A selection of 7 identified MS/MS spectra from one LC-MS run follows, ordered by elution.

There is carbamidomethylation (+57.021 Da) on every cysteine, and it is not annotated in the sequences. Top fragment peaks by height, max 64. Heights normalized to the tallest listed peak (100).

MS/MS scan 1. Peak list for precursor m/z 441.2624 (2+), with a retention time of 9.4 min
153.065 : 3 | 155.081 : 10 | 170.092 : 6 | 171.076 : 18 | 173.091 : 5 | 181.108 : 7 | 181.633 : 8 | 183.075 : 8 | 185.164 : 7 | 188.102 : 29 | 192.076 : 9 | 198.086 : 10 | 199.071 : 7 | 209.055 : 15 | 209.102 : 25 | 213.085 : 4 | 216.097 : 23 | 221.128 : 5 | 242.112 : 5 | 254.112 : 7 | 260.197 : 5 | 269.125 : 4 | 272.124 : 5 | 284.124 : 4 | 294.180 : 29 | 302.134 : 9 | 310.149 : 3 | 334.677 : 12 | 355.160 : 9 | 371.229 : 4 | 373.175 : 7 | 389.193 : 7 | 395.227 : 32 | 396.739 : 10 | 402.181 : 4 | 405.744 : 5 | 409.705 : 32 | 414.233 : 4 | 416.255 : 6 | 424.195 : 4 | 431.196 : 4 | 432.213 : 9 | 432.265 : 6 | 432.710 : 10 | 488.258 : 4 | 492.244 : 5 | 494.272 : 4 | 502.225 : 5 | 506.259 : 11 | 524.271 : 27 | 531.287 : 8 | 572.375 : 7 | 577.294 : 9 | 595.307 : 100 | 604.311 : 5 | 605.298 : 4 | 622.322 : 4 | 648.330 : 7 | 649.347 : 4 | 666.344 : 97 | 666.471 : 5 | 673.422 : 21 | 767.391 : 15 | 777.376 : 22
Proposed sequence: AHTAIQLK
Estimated probability: 90%
Precursor mass error: -3.2 ppm; Matched intensity: 13%
Peak assignments:
153.065 : 3 (?) | 155.081 : 10 (?) | 170.092 : 6 (?) | 171.076 : 18 (?) | 173.091 : 5 (?) | 181.108 : 7 (a2+) | 181.633 : 8 (?) | 183.075 : 8 (?) | 185.164 : 7 (?) | 188.102 : 29 (?) | 192.076 : 9 (?) | 198.086 : 10 (?) | 199.071 : 7 (?) | 209.055 : 15 (?) | 209.102 : 25 (b2+) | 213.085 : 4 (?) | 216.097 : 23 (?) | 221.128 : 5 (?) | 242.112 : 5 (?) | 254.112 : 7 (?) | 260.197 : 5 (y2+) | 269.125 : 4 (?) | 272.124 : 5 (?) | 284.124 : 4 (?) | 294.180 : 29 (?) | 302.134 : 9 (?) | 310.149 : 3 (b3+) | 334.677 : 12 (?) | 355.160 : 9 (?) | 371.229 : 4 (y3-NH3+) | 373.175 : 7 (?) | 389.193 : 7 (?) | 395.227 : 32 (?) | 396.739 : 10 (y7-H2O++) | 402.181 : 4 (?) | 405.744 : 5 (y7++) | 409.705 : 32 (?) | 414.233 : 4 (?) | 416.255 : 6 (?) | 424.195 : 4 (?) | 431.196 : 4 (?) | 432.213 : 9 (?) | 432.265 : 6 (?) | 432.710 : 10 (?) | 488.258 : 4 (?) | 492.244 : 5 (?) | 494.272 : 4 (b5+) | 502.225 : 5 (?) | 506.259 : 11 (?) | 524.271 : 27 (?) | 531.287 : 8 (?) | 572.375 : 7 (y5+) | 577.294 : 9 (?) | 595.307 : 100 (?) | 604.311 : 5 (b6-H2O+) | 605.298 : 4 (b6-NH3+) | 622.322 : 4 (b6+) | 648.330 : 7 (?) | 649.347 : 4 (?) | 666.344 : 97 (?) | 666.471 : 5 (?) | 673.422 : 21 (y6+) | 767.391 : 15 (?) | 777.376 : 22 (?)
Likely co-fragmented peptide: NTAAETFK [z=2] - b2+ 216.097, y2+ 294.180, y3+ 395.227, y4+ 524.271, y5+ 595.307, y6+ 666.344, y7+ 767.391

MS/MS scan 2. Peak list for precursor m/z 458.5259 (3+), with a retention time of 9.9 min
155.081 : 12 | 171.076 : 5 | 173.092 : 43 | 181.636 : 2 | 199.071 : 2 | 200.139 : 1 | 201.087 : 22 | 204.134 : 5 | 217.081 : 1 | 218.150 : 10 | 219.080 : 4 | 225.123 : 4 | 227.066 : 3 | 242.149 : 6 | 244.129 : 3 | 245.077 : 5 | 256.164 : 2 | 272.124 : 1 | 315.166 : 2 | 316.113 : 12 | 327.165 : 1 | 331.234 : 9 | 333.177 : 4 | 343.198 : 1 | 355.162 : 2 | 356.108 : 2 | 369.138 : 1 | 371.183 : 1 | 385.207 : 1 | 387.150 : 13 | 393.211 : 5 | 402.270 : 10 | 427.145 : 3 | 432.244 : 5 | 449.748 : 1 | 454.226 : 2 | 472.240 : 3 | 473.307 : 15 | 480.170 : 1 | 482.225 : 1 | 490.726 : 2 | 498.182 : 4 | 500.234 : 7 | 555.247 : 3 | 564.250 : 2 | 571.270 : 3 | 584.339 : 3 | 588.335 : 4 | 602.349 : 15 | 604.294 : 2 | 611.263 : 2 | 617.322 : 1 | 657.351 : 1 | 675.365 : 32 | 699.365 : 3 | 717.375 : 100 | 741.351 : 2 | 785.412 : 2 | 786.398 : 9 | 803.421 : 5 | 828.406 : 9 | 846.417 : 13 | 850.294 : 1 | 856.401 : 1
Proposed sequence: DMEEQHDDNIK
Estimated probability: 90%
Precursor mass error: -0.5 ppm; Matched intensity: 4%
Peak assignments:
155.081 : 12 (?) | 171.076 : 5 (?) | 173.092 : 43 (?) | 181.636 : 2 (?) | 199.071 : 2 (?) | 200.139 : 1 (?) | 201.087 : 22 (?) | 204.134 : 5 (?) | 217.081 : 1 (?) | 218.150 : 10 (?) | 219.080 : 4 (a2+) | 225.123 : 4 (?) | 227.066 : 3 (?) | 242.149 : 6 (?) | 244.129 : 3 (?) | 245.077 : 5 (?) | 256.164 : 2 (?) | 272.124 : 1 (?) | 315.166 : 2 (?) | 316.113 : 12 (?) | 327.165 : 1 (?) | 331.234 : 9 (?) | 333.177 : 4 (?) | 343.198 : 1 (?) | 355.162 : 2 (?) | 356.108 : 2 (?) | 369.138 : 1 (?) | 371.183 : 1 (y6++) | 385.207 : 1 (?) | 387.150 : 13 (?) | 393.211 : 5 (?) | 402.270 : 10 (?) | 427.145 : 3 (?) | 432.244 : 5 (?) | 449.748 : 1 (?) | 454.226 : 2 (?) | 472.240 : 3 (y4-NH3+) | 473.307 : 15 (?) | 480.170 : 1 (?) | 482.225 : 1 (?) | 490.726 : 2 (y8-H2O++) | 498.182 : 4 (?) | 500.234 : 7 (?) | 555.247 : 3 (y9-H2O++) | 564.250 : 2 (y9++) | 571.270 : 3 (?) | 584.339 : 3 (?) | 588.335 : 4 (?) | 602.349 : 15 (?) | 604.294 : 2 (y5+) | 611.263 : 2 (?) | 617.322 : 1 (?) | 657.351 : 1 (?) | 675.365 : 32 (?) | 699.365 : 3 (?) | 717.375 : 100 (?) | 741.351 : 2 (y6+) | 785.412 : 2 (?) | 786.398 : 9 (?) | 803.421 : 5 (?) | 828.406 : 9 (?) | 846.417 : 13 (?) | 850.294 : 1 (?) | 856.401 : 1 (?)
Likely co-fragmented peptide: AEDEAALAK [z=2] - b2+ 201.087, y2+ 218.150, b3+ 316.113, y3+ 331.234, y4+ 402.270, y5+ 473.307, y6+ 602.349, y7+ 717.375, y8+ 846.417

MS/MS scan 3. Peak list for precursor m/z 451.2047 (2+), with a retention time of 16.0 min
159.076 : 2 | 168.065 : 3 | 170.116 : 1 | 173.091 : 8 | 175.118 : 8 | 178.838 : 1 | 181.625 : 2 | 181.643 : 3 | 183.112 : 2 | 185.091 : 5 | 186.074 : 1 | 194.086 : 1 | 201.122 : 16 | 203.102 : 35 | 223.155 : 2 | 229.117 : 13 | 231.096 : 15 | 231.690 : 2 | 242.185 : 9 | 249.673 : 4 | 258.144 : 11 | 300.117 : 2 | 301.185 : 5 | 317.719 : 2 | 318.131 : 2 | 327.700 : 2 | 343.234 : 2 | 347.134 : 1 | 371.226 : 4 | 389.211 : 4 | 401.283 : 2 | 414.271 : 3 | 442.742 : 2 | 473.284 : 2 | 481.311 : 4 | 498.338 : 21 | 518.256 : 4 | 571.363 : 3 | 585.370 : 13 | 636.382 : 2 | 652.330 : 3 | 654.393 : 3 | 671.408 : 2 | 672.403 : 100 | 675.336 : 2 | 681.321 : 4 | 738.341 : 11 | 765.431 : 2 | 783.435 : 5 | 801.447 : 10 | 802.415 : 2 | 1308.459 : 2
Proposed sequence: YGYEVDR
Estimated probability: 90%
Precursor mass error: -3.2 ppm; Matched intensity: 8%
Peak assignments:
159.076 : 2 (?) | 168.065 : 3 (?) | 170.116 : 1 (?) | 173.091 : 8 (?) | 175.118 : 8 (y1+) | 178.838 : 1 (?) | 181.625 : 2 (?) | 181.643 : 3 (?) | 183.112 : 2 (?) | 185.091 : 5 (?) | 186.074 : 1 (?) | 194.086 : 1 (?) | 201.122 : 16 (?) | 203.102 : 35 (?) | 223.155 : 2 (?) | 229.117 : 13 (?) | 231.096 : 15 (?) | 231.690 : 2 (?) | 242.185 : 9 (?) | 249.673 : 4 (?) | 258.144 : 11 (?) | 300.117 : 2 (?) | 301.185 : 5 (?) | 317.719 : 2 (?) | 318.131 : 2 (?) | 327.700 : 2 (?) | 343.234 : 2 (?) | 347.134 : 1 (?) | 371.226 : 4 (?) | 389.211 : 4 (y3+) | 401.283 : 2 (?) | 414.271 : 3 (?) | 442.742 : 2 (?) | 473.284 : 2 (?) | 481.311 : 4 (?) | 498.338 : 21 (?) | 518.256 : 4 (y4+) | 571.363 : 3 (?) | 585.370 : 13 (?) | 636.382 : 2 (?) | 652.330 : 3 (?) | 654.393 : 3 (?) | 671.408 : 2 (?) | 672.403 : 100 (?) | 675.336 : 2 (?) | 681.321 : 4 (y5+) | 738.341 : 11 (y6+) | 765.431 : 2 (?) | 783.435 : 5 (?) | 801.447 : 10 (?) | 802.415 : 2 (?) | 1308.459 : 2 (?)

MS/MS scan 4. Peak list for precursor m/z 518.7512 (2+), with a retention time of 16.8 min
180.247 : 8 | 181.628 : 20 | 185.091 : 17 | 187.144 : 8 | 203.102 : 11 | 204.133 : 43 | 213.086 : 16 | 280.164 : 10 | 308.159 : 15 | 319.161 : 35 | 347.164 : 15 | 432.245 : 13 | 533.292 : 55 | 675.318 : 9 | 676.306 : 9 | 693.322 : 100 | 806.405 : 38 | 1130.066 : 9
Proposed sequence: ETICTIDGK
Estimated probability: 99%
Precursor mass error: -2.7 ppm; Matched intensity: 77%
Peak assignments:
180.247 : 8 (?) | 181.628 : 20 (?) | 185.091 : 17 (?) | 187.144 : 8 (?) | 203.102 : 11 (a2+) | 204.133 : 43 (y2+) | 213.086 : 16 (b2-H2O+) | 280.164 : 10 (?) | 308.159 : 15 (?) | 319.161 : 35 (y3+) | 347.164 : 15 (y6++) | 432.245 : 13 (y4+) | 533.292 : 55 (y5+) | 675.318 : 9 (y6-H2O+) | 676.306 : 9 (?) | 693.322 : 100 (y6+) | 806.405 : 38 (y7+) | 1130.066 : 9 (?)

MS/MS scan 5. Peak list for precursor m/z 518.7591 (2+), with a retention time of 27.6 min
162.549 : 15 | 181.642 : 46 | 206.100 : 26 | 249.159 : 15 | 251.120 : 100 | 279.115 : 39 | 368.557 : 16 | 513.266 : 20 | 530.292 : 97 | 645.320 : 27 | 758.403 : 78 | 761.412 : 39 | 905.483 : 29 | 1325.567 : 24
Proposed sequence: MFIDPNATK
Estimated probability: 99%
Precursor mass error: -2.2 ppm; Matched intensity: 63%
Peak assignments:
162.549 : 15 (?) | 181.642 : 46 (?) | 206.100 : 26 (?) | 249.159 : 15 (?) | 251.120 : 100 (a2+) | 279.115 : 39 (b2+) | 368.557 : 16 (?) | 513.266 : 20 (y5-NH3+) | 530.292 : 97 (y5+) | 645.320 : 27 (y6+) | 758.403 : 78 (y7+) | 761.412 : 39 (?) | 905.483 : 29 (?) | 1325.567 : 24 (?)

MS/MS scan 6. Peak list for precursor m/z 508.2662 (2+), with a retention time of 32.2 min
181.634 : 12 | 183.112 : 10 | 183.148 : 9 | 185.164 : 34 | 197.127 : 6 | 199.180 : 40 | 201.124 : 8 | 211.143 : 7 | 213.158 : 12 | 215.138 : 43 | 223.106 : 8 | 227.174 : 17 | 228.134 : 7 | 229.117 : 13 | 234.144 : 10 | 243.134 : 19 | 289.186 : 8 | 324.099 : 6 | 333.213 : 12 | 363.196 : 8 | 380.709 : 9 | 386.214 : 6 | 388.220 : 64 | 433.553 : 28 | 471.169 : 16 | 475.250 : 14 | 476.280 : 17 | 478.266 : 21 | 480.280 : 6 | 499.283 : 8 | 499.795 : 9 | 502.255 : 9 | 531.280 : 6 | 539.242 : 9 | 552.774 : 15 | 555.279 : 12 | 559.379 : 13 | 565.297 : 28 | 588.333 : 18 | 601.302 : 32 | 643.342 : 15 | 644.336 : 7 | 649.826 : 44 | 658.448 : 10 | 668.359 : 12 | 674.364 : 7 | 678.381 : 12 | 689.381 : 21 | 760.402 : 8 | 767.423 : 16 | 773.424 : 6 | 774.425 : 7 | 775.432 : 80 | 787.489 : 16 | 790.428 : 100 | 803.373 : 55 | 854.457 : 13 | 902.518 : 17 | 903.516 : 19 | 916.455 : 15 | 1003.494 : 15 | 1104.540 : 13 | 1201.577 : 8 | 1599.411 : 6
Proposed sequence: VLCYFVSK
Estimated probability: 90%
Precursor mass error: -2.9 ppm; Matched intensity: 14%
Peak assignments:
181.634 : 12 (?) | 183.112 : 10 (?) | 183.148 : 9 (?) | 185.164 : 34 (a2+) | 197.127 : 6 (?) | 199.180 : 40 (?) | 201.124 : 8 (?) | 211.143 : 7 (?) | 213.158 : 12 (b2+) | 215.138 : 43 (?) | 223.106 : 8 (?) | 227.174 : 17 (?) | 228.134 : 7 (?) | 229.117 : 13 (?) | 234.144 : 10 (y2+) | 243.134 : 19 (?) | 289.186 : 8 (?) | 324.099 : 6 (?) | 333.213 : 12 (y3+) | 363.196 : 8 (?) | 380.709 : 9 (?) | 386.214 : 6 (?) | 388.220 : 64 (?) | 433.553 : 28 (?) | 471.169 : 16 (?) | 475.250 : 14 (?) | 476.280 : 17 (?) | 478.266 : 21 (?) | 480.280 : 6 (y4+) | 499.283 : 8 (?) | 499.795 : 9 (?) | 502.255 : 9 (?) | 531.280 : 6 (?) | 539.242 : 9 (?) | 552.774 : 15 (?) | 555.279 : 12 (?) | 559.379 : 13 (?) | 565.297 : 28 (?) | 588.333 : 18 (?) | 601.302 : 32 (?) | 643.342 : 15 (y5+) | 644.336 : 7 (?) | 649.826 : 44 (?) | 658.448 : 10 (?) | 668.359 : 12 (?) | 674.364 : 7 (?) | 678.381 : 12 (?) | 689.381 : 21 (?) | 760.402 : 8 (?) | 767.423 : 16 (?) | 773.424 : 6 (?) | 774.425 : 7 (?) | 775.432 : 80 (?) | 787.489 : 16 (?) | 790.428 : 100 (?) | 803.373 : 55 (y6+) | 854.457 : 13 (?) | 902.518 : 17 (?) | 903.516 : 19 (?) | 916.455 : 15 (y7+) | 1003.494 : 15 (?) | 1104.540 : 13 (?) | 1201.577 : 8 (?) | 1599.411 : 6 (?)
Likely co-fragmented peptide: INPPTGADFHITSR [z=3] - b2+ 228.134, y3+ 363.196, y4+ 476.280, y6+ 760.402, y9+ 1003.494, y10+ 1104.540

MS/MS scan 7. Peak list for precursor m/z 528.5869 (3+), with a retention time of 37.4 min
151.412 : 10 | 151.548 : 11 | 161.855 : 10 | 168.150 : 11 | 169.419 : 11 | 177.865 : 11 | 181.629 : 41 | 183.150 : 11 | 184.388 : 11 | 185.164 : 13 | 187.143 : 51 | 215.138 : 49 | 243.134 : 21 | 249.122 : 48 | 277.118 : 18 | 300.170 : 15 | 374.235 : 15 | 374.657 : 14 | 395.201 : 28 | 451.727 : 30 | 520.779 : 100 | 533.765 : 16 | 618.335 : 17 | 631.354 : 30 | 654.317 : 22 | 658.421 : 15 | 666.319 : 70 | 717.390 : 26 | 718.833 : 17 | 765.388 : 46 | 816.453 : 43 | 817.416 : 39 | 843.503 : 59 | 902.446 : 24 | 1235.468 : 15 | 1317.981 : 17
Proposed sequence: FEEIYHVGVDYGR
Estimated probability: 99%
Precursor mass error: -1.7 ppm; Matched intensity: 29%
Peak assignments:
151.412 : 10 (?) | 151.548 : 11 (?) | 161.855 : 10 (?) | 168.150 : 11 (?) | 169.419 : 11 (?) | 177.865 : 11 (?) | 181.629 : 41 (?) | 183.150 : 11 (?) | 184.388 : 11 (?) | 185.164 : 13 (?) | 187.143 : 51 (?) | 215.138 : 49 (?) | 243.134 : 21 (?) | 249.122 : 48 (a2+) | 277.118 : 18 (b2+) | 300.170 : 15 (?) | 374.235 : 15 (?) | 374.657 : 14 (?) | 395.201 : 28 (y3+) | 451.727 : 30 (y8++) | 520.779 : 100 (?) | 533.765 : 16 (?) | 618.335 : 17 (?) | 631.354 : 30 (?) | 654.317 : 22 (y11++) | 658.421 : 15 (?) | 666.319 : 70 (y6+) | 717.390 : 26 (?) | 718.833 : 17 (?) | 765.388 : 46 (y7+) | 816.453 : 43 (?) | 817.416 : 39 (?) | 843.503 : 59 (?) | 902.446 : 24 (y8+) | 1235.468 : 15 (?) | 1317.981 : 17 (?)

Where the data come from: This one is from Saccharomyces cerevisiae. Sample details: strain: BY4741; material: isolated vacuoles; genotype: vps35 deletion; time: stationary phase. The proteins underwent trypsin digestion. The instrument in this experiment was Orbitrap Eclipse; ions were fragmented by HCD.